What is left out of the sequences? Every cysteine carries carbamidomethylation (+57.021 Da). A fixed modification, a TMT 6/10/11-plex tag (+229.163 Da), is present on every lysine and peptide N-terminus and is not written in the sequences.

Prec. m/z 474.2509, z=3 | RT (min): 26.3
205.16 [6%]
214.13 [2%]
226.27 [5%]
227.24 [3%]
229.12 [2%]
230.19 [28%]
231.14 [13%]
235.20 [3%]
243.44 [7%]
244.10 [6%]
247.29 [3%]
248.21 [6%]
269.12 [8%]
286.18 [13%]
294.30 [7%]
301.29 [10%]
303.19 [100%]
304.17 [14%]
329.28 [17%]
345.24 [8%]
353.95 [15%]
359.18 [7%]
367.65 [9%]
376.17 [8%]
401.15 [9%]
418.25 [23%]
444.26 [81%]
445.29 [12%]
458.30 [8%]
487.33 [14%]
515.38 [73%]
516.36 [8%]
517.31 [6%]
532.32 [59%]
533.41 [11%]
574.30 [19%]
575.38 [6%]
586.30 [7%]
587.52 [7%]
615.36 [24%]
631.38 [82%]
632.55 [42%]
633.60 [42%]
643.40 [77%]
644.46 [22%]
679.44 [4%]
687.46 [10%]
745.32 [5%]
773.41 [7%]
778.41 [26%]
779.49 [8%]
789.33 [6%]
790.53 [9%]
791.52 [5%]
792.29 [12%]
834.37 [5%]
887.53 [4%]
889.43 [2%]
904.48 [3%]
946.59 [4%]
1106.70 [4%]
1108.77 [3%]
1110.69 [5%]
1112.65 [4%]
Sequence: VDAQFGGVDQR
Match confidence: 99%
Mods: only the fixed ones
Molecular formula: C58[13C]4H98N17[15N]O20
Calculated monoisotopic mass: 1419.7309 Da
Precursor error: -0.0 ppm
Share of listed intensity explained: 64%
Source protein: Tyrosine--tRNA ligase, cytoplasmic (Yars1, Q91WQ3)
Location: 179-189
Organism: Mus musculus
Residues whose order the peaks leave open: Q10-R11
Fragment assignments:
- 286.18: y2-NH3
- 301.29: a1
- 303.19: y2
- 329.28: b1
- 401.15: y3-NH3
- 418.25: y3
- 444.26: b2
- 445.29: b2 13C
- 487.33: a3
- 515.38: b3
- 516.36: b3 13C
- 574.30: y5
- 575.38: y5 13C
- 631.38: y6
- 632.55: y6 13C
- 643.40: b4
- 644.46: b4 13C
- 773.41: b5-NH3
- 778.41: y7
- 779.49: y7 13C
- 790.53: b5
- 791.52: b5 13C
- 887.53: b7-NH3
- 889.43: y8-NH3
- 904.48: b7

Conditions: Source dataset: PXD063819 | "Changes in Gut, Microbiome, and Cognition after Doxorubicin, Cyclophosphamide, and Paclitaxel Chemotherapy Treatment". Derived from Mus musculus. The digestion used trypsin. The experiment used Orbitrap Eclipse as its mass spectrometer. Fragment tolerance: 0.5 m/z.